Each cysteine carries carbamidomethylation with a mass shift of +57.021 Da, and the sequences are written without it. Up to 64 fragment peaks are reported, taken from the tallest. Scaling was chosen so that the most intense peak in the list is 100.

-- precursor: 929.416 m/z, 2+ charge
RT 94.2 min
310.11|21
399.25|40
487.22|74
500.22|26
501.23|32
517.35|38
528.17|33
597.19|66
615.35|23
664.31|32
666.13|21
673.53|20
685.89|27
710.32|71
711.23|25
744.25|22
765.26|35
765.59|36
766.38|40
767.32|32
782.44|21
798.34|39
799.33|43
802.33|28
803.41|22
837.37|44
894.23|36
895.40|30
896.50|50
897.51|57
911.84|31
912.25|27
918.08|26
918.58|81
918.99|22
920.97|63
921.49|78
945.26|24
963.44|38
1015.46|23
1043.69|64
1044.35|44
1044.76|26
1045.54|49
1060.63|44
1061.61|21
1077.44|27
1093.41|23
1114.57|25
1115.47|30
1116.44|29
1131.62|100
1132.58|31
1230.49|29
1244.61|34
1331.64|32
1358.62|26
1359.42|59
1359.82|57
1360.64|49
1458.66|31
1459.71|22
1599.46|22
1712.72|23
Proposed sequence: NATNVEDAFMTM(ox)AGEIK
Confidence in the match: 0.99
Alternatives: nothing close
Modifications: oxidation on M12
Elemental formula: C77H124N20O29S2
Share of listed intensity explained: 17%
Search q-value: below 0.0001
From protein: Uncharacterized protein (AB1Y20_011051, A0AB34IKP1)
Residues: 190-206
Observed mass: 1856.817 Da
Matched peaks: 500.22: b5 | 517.35: y5 | 615.35: y11++ | 664.31: y6 | 744.25: b7 | 765.59: y7 | 837.37: y15++ | 896.50: y8 | 1043.69: y9 | 1093.41: b10 | 1114.57: y10 | 1358.62: y12

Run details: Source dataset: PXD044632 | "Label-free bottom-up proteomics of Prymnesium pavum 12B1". The origin of the sample is Prymnesium parvum. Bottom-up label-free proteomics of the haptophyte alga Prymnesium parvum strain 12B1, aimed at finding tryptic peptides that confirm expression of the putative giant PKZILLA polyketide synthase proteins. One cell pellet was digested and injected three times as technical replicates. Experimental condition: strain: 12B1; material: lyophilized cell pellet; extract: tryptic peptides (urea/SDS lysate). Proteolytic enzyme: trypsin. Acquired on Orbitrap Fusion with CID. The fragment scans are low resolution (about ±0.5 m/z).